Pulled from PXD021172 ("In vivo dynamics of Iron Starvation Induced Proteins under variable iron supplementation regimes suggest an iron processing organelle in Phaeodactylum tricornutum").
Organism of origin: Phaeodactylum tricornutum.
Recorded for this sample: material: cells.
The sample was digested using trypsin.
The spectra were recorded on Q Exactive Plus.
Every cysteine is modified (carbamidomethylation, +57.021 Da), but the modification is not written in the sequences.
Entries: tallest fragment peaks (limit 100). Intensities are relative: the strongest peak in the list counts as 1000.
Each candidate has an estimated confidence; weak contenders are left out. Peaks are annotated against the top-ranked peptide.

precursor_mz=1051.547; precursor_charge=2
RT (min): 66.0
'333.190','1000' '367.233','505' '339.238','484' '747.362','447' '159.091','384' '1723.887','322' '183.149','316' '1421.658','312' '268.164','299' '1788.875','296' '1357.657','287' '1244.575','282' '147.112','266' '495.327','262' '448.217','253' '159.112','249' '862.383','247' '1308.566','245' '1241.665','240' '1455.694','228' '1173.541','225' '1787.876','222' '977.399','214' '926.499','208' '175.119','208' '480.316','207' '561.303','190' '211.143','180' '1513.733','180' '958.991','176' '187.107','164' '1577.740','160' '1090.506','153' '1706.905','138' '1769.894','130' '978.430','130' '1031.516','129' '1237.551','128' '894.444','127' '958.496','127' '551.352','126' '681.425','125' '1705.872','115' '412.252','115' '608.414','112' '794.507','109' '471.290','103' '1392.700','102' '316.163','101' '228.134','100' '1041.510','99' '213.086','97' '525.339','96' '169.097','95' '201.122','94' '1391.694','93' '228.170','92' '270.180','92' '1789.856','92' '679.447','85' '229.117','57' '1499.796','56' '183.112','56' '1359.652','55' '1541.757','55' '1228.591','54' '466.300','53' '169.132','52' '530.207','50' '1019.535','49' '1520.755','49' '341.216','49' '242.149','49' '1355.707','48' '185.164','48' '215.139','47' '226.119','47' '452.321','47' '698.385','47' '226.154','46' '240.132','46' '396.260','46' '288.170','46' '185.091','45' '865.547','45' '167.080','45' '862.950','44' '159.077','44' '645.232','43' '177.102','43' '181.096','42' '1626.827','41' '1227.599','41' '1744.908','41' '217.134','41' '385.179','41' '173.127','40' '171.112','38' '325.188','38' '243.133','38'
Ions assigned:
147.112: y1
333.190: y2
448.217: y3
561.303: y4
747.362: y6
862.383: y7
1090.506: y9
1237.551: y10
1308.566: y11
1421.658: y12
1577.740: y14
1787.876: y16
894.444: y16++
958.496: y17++
187.107: b2
412.252: b4
525.339: b5
681.425: b7
794.507: b8
865.547: b9
1355.707: b13
1541.757: b15
1769.894: b17
316.163: y2-NH3
1173.541: y10-CH4SO
1244.575: y11-CH4SO
1357.657: y12-CH4SO
1626.827: y15-CH4SO
1723.887: y16-CH4SO
169.097: b2-H2O
159.112: a2
1019.535: p-CH4SO++
268.164: internal PLG
270.180: internal LGV
339.238: internal KPL
341.216: internal GVLA
367.233: internal PLGV
396.260: internal KPLG
480.316: internal PLGVL
551.352: internal PLGVLA
159.091: imm. W
958.991: y17++ iso1
1788.875: y16 iso1
Likeliest peptide: SVKPLGVLAM(ox)IDDGELDWK - almost certain
Modified residues: oxidation on M10; Elemental formula: C94H152N22O30S; Monoisotopic mass: 2101.0765 Da; Backbone bonds with an ion: 14 of 18; From protein: inorganic diphosphatase (PTTT1_LOCUS15833, A0A8J9S6N0); Observed mass: 2101.079 Da; Order taken from the database: S1-V2, G6-V7, I11-D12, G14-E15